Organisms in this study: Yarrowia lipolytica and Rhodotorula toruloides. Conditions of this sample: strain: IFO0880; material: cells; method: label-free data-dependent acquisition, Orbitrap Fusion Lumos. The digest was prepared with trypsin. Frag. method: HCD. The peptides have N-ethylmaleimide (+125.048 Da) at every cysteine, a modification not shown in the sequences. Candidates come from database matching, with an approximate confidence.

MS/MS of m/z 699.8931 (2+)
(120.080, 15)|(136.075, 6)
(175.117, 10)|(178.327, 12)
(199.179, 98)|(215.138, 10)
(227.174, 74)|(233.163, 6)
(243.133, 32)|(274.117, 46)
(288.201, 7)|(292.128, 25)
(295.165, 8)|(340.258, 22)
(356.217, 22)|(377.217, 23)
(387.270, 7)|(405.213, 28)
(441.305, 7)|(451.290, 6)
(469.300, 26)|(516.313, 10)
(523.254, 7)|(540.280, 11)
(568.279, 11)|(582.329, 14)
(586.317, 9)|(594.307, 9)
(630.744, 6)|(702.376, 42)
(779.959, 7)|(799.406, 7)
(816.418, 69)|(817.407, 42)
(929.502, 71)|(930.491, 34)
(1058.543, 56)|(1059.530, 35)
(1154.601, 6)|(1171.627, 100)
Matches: {"LILELN[+0.9840]GEEVLR": "possible, 55%", "LILELNGEEVLR as its M+1 isotope": "possible, 40%"}
Explained peaks (best match):
(120.080, 15) <n/a>|(136.075, 6) <n/a>
(175.117, 10) <y1>|(178.327, 12) <n/a>
(199.179, 98) <a2>|(215.138, 10) <internal LE-CO>
(227.174, 74) <b2>|(233.163, 6) <n/a>
(243.133, 32) <internal LE>|(274.117, 46) <n/a>
(288.201, 7) <y2>|(292.128, 25) <n/a>
(295.165, 8) <n/a>|(340.258, 22) <b3>
(356.217, 22) <internal ILE>|(377.217, 23) <n/a>
(387.270, 7) <y3>|(405.213, 28) <n/a>
(441.305, 7) <a4>|(451.290, 6) <b4-H2O>
(469.300, 26) <b4>|(516.313, 10) <y4>
(523.254, 7) <n/a>|(540.280, 11) <n/a>
(568.279, 11) <n/a>|(582.329, 14) <n/a>
(586.317, 9) <n/a>|(594.307, 9) <n/a>
(630.744, 6) <n/a>|(702.376, 42) <y6>
(779.959, 7) <n/a>|(799.406, 7) <n/a>
(816.418, 69) <n/a>|(817.407, 42) <y7>
(929.502, 71) <n/a>|(930.491, 34) <y8>
(1058.543, 56) <n/a>|(1059.530, 35) <y9>
(1154.601, 6) <y10-H2O>|(1171.627, 100) <n/a>